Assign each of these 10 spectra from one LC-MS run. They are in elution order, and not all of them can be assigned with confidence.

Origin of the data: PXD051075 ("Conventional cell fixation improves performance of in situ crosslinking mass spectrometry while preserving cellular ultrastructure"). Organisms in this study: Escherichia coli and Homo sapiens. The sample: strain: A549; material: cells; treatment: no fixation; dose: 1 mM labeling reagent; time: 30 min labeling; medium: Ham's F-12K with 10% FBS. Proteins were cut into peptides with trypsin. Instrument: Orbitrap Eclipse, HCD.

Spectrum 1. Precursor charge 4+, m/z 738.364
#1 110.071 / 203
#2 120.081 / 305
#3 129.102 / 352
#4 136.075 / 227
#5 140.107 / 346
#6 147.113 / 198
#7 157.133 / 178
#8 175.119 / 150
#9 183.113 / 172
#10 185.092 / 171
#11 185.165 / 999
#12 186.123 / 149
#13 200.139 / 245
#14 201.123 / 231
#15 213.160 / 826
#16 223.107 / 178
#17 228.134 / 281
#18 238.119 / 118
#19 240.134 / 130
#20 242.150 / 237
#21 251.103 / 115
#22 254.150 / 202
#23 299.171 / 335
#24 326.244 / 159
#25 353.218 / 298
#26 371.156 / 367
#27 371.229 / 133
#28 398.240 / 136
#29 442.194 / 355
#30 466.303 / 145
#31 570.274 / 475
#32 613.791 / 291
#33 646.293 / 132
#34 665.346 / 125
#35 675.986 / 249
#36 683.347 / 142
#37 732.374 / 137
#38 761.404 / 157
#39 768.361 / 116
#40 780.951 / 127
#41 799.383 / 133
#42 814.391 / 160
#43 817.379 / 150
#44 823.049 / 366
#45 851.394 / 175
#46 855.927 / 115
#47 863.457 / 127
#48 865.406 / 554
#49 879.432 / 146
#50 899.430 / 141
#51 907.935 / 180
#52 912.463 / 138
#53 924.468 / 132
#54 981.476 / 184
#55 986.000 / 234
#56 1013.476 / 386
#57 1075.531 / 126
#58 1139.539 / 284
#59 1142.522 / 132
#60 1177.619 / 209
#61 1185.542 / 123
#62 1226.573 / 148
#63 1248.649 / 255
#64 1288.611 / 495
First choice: VIISAPSADAPM[Oxidation]FVMGVN[Deamidated]HEKYDNSLK (speculative, 35%); else VIISAPSADAPMFVM[Oxidation]GVNHEKYDN[Deamidated]SLK (speculative, 25%); else VIISAPSADAPMFVM[Oxidation]GVN[Deamidated]HEKYDNSLK (speculative, 25%)
Too few site-determining ions to place the modification firmly.
Fragment ions (top candidate): imm. H (110.071) | imm. F (120.081) | y1-H2O (129.102) | imm. Y (136.075) | y1 (147.113) | a2 (185.165) | b2 (213.160) | b3 (326.244) | PSAD internal (371.156) | PSADA internal (442.194) | b5-H2O (466.303) | y17³⁺ (675.986) | y13²⁺ (768.361) | y22³⁺ (823.049) | y17-CH4SO²⁺ (981.476) | y17²⁺ (1013.476) | y21²⁺ (1185.542)

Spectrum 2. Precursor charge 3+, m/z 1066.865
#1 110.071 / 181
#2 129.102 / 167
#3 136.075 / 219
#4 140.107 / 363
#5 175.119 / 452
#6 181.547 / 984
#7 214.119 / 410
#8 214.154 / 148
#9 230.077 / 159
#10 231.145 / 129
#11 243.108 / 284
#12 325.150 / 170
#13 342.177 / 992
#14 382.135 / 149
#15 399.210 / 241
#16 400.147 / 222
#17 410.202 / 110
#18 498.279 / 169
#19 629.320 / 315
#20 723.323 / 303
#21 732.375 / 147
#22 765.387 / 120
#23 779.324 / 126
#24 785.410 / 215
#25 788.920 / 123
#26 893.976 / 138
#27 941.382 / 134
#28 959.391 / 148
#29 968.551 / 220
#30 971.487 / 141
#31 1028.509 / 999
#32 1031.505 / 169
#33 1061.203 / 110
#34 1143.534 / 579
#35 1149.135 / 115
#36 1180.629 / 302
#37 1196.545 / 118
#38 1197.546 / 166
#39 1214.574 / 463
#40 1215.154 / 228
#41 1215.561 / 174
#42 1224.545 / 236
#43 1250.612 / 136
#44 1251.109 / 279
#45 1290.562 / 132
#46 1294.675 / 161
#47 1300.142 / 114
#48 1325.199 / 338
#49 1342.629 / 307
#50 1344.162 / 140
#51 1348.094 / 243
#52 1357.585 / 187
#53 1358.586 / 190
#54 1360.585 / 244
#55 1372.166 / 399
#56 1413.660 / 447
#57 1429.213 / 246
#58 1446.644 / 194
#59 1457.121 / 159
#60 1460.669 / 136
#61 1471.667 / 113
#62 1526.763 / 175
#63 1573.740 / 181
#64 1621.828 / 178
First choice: none found

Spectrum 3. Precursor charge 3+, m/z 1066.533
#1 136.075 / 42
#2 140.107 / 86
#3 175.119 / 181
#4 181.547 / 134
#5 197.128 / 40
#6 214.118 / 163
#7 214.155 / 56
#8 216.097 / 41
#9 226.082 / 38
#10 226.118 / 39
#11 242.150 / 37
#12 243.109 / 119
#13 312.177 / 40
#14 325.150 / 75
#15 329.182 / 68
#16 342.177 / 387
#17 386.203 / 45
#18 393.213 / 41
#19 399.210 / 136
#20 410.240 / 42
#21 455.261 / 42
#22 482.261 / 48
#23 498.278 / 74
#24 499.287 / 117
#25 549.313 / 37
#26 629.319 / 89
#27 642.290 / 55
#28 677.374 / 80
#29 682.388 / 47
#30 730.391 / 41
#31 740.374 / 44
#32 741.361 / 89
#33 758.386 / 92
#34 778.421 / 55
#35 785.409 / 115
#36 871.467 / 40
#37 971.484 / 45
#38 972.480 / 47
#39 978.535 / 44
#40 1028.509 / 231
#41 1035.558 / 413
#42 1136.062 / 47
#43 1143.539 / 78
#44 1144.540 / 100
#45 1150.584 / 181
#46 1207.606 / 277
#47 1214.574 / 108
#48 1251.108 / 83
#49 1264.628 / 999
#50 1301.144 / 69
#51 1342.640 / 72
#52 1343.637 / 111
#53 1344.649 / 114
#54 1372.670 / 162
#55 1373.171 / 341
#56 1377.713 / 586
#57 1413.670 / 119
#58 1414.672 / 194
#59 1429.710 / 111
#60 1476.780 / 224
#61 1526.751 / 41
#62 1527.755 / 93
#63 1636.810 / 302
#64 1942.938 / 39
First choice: VNQIGSVTESLQAC[Carbamidomethyl]K[Propionyl]LAQAN[Deamidated]GWGVMVSHR (tentative, 40%)
Fragment ions: y1 (175.119) | b2 (214.118) | y2 (312.177) | b3-NH3 (325.150) | SLQ internal (329.182) | b3 (342.177) | QIGS internal (386.203) | y3 (399.210) | b4 (455.261) | y4 (498.278) | y5 (629.319) | y7 (785.409) | y8 (971.484) | y8 13C (972.480) | y9 (1028.509) | y10 (1143.539) | y10 13C (1144.540) | y11 (1214.574) | y12 (1342.640) | y12 13C (1343.637) | y12 13C2 (1344.649) | y13 (1413.670) | y13 13C (1414.672) | y14 (1526.751)

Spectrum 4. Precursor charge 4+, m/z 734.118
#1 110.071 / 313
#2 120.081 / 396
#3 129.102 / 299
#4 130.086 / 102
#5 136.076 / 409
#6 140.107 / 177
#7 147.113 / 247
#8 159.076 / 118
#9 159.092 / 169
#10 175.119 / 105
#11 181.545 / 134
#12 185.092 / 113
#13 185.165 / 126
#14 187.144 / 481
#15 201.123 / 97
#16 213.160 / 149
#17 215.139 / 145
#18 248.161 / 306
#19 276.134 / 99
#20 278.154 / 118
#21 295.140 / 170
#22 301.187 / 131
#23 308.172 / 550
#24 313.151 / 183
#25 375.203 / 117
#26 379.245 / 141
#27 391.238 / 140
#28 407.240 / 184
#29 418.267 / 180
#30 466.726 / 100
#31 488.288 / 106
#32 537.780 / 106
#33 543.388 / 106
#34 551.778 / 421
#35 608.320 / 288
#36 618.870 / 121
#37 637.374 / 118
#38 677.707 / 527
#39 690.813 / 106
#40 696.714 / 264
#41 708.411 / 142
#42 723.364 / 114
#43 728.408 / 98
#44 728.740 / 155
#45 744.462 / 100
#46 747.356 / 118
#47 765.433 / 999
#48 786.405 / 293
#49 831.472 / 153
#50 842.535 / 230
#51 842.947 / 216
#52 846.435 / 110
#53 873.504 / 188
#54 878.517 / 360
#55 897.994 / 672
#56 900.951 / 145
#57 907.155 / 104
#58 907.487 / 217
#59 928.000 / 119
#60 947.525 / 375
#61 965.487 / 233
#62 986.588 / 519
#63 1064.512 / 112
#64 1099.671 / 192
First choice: ASNGDAWVEAHGK[Carbamidomethyl]LYSPSQIGAFVLMK (speculative, 25%); else ASNGDAWVEAH[Carbamidomethyl]GKLYSPSQIGAFVLMK (speculative, 5%)
Too few site-determining ions to place the modification firmly.
Fragment ions (top candidate): imm. H (110.071) | imm. F (120.081) | y1-H2O (129.102) | y1-NH3 (130.086) | imm. Y (136.076) | y1 (147.113) | b2 (159.076) | imm. W (159.092) | GAF internal (276.134) | y2 (278.154) | PSQ-H2O internal (295.140) | PSQ internal (313.151) | GAFV internal (375.203) | y3 (391.238) | y5 (637.374) | b13²⁺ (690.813) | y6 (708.411) | b14²⁺ (747.356) | y7 (765.433) | y8 (878.517)

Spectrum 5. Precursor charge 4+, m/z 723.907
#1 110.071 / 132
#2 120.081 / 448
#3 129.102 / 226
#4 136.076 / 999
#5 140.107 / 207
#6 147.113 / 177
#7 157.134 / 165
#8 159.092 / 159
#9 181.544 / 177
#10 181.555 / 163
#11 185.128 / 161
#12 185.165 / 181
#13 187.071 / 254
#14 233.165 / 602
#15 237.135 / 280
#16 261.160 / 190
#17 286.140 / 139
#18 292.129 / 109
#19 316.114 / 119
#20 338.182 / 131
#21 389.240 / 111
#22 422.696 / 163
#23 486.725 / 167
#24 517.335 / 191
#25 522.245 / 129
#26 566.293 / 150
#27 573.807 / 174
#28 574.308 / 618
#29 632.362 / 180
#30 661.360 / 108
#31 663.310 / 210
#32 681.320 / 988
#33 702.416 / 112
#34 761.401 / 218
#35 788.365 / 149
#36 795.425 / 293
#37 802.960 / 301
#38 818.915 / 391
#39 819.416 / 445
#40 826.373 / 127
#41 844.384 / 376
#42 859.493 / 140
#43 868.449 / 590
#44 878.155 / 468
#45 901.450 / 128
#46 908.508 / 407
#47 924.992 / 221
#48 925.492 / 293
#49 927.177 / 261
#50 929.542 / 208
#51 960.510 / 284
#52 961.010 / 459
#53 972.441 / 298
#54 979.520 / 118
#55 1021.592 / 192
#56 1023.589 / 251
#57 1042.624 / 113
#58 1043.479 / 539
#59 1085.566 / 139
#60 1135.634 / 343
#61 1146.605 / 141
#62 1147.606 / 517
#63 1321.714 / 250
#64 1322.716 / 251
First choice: IFGGLDMLAEKLPNLTHLNLSGNK[Propionyl]LK (speculative, 35%)
Fragment ions: imm. H (110.071) | imm. F (120.081) | y1-H2O (129.102) | y1 (147.113) | a2 (233.165) | b2 (261.160) | GLD internal (286.140) | y11-NH3²⁺ (632.362) | y6 (702.416) | y14²⁺ (802.960) | y24³⁺ (878.155) | y25³⁺ (927.177) | y8 (929.542) | y18²⁺ (1023.589) | y9 (1042.624)

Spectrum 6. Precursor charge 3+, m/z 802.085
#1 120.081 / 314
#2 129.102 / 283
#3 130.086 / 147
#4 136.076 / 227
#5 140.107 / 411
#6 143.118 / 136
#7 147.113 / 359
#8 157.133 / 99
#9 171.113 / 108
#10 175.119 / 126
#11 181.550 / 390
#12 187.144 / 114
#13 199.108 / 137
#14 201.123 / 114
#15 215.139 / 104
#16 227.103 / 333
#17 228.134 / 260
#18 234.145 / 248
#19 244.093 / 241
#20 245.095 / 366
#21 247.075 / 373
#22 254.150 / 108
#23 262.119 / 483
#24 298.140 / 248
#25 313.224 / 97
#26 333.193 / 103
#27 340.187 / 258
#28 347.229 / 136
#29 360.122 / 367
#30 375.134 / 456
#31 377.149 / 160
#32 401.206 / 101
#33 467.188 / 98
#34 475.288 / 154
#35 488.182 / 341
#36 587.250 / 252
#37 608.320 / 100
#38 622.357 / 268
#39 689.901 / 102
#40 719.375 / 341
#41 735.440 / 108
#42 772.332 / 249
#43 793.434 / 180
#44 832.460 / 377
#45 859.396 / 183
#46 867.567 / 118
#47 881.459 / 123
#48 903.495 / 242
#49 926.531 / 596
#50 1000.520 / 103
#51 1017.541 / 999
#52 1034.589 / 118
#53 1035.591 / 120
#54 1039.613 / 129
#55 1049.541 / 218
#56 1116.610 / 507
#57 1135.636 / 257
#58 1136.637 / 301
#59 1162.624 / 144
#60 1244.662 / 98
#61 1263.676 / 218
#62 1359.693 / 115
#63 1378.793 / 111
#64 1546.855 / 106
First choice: FNISNGGPAPEAITDK[Carbamidomethyl]IFQISK (speculative, 35%); else FNISNGGPAPEAITD[Carbamidomethyl]KIFQISK (speculative, 5%)
Too few site-determining ions to place the modification firmly.
Fragment ions (top candidate): imm. F (120.081) | y1-H2O (129.102) | y1-NH3 (130.086) | y1 (147.113) | y2 (234.145) | b2-NH3 (245.095) | b2 (262.119) | APE internal (298.140) | y3 (347.229) | AITD internal (401.206) | y4 (475.288) | y5 (622.357) | y6 (735.440) | y8 (1035.591) | y9 (1136.637) | y13 (1546.855)

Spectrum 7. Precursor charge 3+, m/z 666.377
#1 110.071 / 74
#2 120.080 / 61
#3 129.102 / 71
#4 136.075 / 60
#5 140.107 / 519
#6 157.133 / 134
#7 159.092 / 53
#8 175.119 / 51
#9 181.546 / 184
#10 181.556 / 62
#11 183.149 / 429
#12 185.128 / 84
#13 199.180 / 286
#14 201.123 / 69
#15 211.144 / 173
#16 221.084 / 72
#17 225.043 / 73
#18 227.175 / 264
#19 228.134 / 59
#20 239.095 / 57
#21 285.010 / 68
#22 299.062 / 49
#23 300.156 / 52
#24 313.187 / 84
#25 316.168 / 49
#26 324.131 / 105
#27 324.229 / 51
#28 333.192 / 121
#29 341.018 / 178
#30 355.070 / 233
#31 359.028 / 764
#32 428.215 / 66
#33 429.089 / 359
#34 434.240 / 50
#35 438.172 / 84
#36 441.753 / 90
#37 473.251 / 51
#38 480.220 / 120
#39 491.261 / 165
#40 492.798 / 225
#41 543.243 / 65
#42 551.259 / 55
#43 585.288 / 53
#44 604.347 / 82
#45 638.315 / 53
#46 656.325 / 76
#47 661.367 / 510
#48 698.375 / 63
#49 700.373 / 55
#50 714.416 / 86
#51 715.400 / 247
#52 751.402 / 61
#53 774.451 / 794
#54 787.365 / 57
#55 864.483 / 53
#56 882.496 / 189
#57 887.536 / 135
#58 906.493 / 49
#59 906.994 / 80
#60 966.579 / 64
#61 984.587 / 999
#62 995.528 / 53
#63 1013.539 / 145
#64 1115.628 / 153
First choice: LLLNNGAK[Carboxymethyl]MPILGLGTWK (fair, 70%)
Fragment ions: y1-H2O (129.102) | imm. W (159.092) | PI-CO internal (183.149) | a2 (199.180) | PI internal (211.144) | b2 (227.175) | LN internal (228.134) | y2-NH3 (316.168) | PIL internal (324.229) | y2 (333.192) | y3 (434.240) | b8²⁺ (441.753) | y4-H2O (473.251) | y4 (491.261) | y9²⁺ (492.798) | y5 (604.347) | y6 (661.367) | y13²⁺ (715.400) | y7 (774.451) | b8 (882.496) | y8 (887.536) | y9-H2O (966.579) | y9 (984.587) | b9-H2O (995.528) | b9 (1013.539) | y10 (1115.628)

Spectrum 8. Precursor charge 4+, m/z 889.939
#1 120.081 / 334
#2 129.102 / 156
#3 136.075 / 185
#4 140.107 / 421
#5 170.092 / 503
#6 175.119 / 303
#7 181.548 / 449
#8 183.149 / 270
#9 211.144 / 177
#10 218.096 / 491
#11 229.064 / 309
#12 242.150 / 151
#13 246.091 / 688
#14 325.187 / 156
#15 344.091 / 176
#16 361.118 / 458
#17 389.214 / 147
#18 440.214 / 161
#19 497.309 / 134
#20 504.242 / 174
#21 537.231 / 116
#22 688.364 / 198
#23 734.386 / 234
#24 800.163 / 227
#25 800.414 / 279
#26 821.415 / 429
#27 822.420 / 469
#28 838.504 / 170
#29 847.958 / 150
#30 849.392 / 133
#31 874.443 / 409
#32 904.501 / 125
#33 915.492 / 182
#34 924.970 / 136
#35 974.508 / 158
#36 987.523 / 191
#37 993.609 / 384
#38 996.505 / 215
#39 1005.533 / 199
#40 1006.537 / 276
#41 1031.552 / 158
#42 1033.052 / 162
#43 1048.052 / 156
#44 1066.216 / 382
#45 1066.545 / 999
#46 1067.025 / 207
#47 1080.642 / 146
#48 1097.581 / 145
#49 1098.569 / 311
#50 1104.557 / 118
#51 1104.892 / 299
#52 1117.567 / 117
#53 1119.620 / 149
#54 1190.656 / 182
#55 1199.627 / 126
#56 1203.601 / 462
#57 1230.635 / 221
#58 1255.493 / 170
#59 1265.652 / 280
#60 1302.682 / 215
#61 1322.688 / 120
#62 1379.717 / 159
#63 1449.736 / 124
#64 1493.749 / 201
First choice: NMDPLNDNIATLLHQSSDKFVSELWK[Propionyl]DVDR (tentative, 40%)
Fragment ions: imm. F (120.081) | y1 (175.119) | PL-CO internal (183.149) | PL internal (211.144) | a2 (218.096) | b2-NH3 (229.064) | b2 (246.091) | PLN internal (325.187) | b3-NH3 (344.091) | b3 (361.118) | y3 (389.214) | DPLN internal (440.214) | y4 (504.242) | y5 (688.364) | y6 (874.443) | y7 (987.523) | y27³⁺ (1066.216) | y27³⁺ 13C (1066.545) | y8-H2O (1098.569) | y28³⁺ (1104.557) | y28³⁺ 13C (1104.892) | y9 (1203.601) | y21²⁺ (1265.652) | y11 (1449.736) | y25²⁺ (1493.749)

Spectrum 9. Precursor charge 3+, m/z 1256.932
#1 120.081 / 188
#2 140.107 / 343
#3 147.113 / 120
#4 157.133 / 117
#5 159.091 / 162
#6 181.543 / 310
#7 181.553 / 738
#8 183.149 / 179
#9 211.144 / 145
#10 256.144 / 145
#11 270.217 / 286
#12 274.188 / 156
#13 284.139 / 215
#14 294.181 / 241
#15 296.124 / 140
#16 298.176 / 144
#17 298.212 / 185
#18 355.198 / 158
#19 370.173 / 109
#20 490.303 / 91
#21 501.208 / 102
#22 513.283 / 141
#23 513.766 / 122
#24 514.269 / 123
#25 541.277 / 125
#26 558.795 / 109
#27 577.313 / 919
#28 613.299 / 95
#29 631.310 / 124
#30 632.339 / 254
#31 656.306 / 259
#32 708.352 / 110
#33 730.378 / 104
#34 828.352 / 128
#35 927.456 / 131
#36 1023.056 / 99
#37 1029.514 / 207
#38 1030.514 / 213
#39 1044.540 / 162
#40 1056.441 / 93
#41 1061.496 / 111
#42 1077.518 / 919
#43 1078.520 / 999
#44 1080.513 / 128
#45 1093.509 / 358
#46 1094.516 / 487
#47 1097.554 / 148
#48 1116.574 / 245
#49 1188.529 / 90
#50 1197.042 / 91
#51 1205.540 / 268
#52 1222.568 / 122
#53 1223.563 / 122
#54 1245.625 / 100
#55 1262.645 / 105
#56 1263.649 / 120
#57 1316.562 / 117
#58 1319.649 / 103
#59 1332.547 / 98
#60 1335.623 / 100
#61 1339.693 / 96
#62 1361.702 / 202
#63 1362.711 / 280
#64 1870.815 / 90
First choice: K[Carbamidomethyl]IGYNPDTVAFVPISGWNGDNM[Oxidation]LEPSANMPWFK (speculative, 25%); else KIGYNPD[Carbamidomethyl]TVAFVPISGWNGDNM[Oxidation]LEPSANMPWFK (speculative, 10%)
Too few site-determining ions to place the modification firmly.
Fragment ions (top candidate): imm. F (120.081) | y1 (147.113) | imm. W (159.091) | y2 (294.181) | PIS internal (298.176) | PISG internal (355.198) | PSAN internal (370.173) | b9-H2O²⁺ (514.269) | PISGW internal (541.277) | b10²⁺ (558.795) | y4 (577.313) | PDTVAF internal (631.310) | y5 (708.352) | b6 (730.378) | y9 (1077.518) | y9 13C (1078.520) | b10 (1116.574) | y10-H2O (1188.529) | b11-H2O (1245.625) | b11 (1263.649) | y11 (1319.649) | b12 (1362.711)

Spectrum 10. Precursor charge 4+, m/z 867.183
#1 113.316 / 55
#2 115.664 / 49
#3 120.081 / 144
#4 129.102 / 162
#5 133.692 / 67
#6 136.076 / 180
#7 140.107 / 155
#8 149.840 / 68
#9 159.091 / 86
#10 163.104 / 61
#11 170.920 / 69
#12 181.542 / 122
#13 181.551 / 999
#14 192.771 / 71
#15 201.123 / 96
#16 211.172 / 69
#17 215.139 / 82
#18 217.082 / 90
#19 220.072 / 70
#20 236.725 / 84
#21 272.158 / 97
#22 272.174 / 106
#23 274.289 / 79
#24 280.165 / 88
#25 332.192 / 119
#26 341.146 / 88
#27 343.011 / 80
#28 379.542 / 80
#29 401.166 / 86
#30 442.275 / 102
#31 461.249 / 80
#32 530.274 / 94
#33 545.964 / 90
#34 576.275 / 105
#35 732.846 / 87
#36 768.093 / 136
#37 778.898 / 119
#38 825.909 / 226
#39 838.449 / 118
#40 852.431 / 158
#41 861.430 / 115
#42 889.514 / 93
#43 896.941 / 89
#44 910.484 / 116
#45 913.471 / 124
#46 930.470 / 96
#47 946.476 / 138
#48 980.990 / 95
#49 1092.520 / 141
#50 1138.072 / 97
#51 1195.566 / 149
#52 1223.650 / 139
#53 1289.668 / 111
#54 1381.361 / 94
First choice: IKWGDAGAEYVVESTGVFTTMEK[Carbamidomethyl]AGAHLQGGAK (speculative, 30%)
Fragment ions: imm. F (120.081) | y1-H2O (129.102) | imm. Y (136.076) | imm. W (159.091) | y2-NH3 (201.123) | y4 (332.192) | y15²⁺ (778.898) | y9 (838.449) | y16²⁺ (852.431) | y26³⁺ (913.471) | y18²⁺ (930.470) | b18-H2O²⁺ (946.476) | y19²⁺ (980.990) | y12 (1223.650) | b12 (1289.668)